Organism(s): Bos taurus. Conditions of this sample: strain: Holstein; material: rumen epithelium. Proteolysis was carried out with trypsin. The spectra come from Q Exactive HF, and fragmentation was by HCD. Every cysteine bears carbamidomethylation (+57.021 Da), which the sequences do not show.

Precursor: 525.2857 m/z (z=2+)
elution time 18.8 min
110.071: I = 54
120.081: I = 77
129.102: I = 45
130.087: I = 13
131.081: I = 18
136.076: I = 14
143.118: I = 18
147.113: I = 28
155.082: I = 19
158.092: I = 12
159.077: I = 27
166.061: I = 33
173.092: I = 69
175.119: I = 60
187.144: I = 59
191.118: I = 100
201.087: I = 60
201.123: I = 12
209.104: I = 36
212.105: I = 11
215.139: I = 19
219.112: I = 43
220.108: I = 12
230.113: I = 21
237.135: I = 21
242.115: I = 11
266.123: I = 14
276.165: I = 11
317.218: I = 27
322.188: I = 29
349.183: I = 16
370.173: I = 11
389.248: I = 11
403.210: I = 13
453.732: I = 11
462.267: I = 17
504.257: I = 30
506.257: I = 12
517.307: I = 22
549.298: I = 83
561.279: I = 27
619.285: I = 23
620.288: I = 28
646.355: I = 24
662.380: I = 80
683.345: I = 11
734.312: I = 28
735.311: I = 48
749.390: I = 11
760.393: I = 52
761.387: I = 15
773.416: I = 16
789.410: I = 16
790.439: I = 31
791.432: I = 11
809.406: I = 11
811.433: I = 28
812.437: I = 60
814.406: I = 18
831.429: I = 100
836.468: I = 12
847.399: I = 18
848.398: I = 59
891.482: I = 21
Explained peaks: {"y1": 175.119, "y3": 349.183, "y4": 462.267, "y5": 549.298, "y6": 662.380, "y7": 790.439, "y8": 891.482, "b2": 159.077, "y1-NH3": 158.092, "y7-NH3": 773.416, "b3-H2O": 242.115, "b4-H2O": 370.173, "a2": 131.081}
Best match: SATQLSLSSR
Estimated confidence: 0.99
Mods: none | Formula: C42H76N14O17 | Monoisotopic mass: 1048.5513 Da | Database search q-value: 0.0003 | Protein: Prostaglandin E synthase 2 (PTGES2, Q66LN0) | Organism: Bos taurus | Measured neutral mass: 1048.557 Da | Residues whose order the peaks leave open: S1-A2
Probably co-isolated: AFANEQLTR, 2+, precursor 525.27. Ions: b2 219.112, y2 276.165, y3 389.248, y4 517.307, y5 646.355, y6 760.393, y7 831.429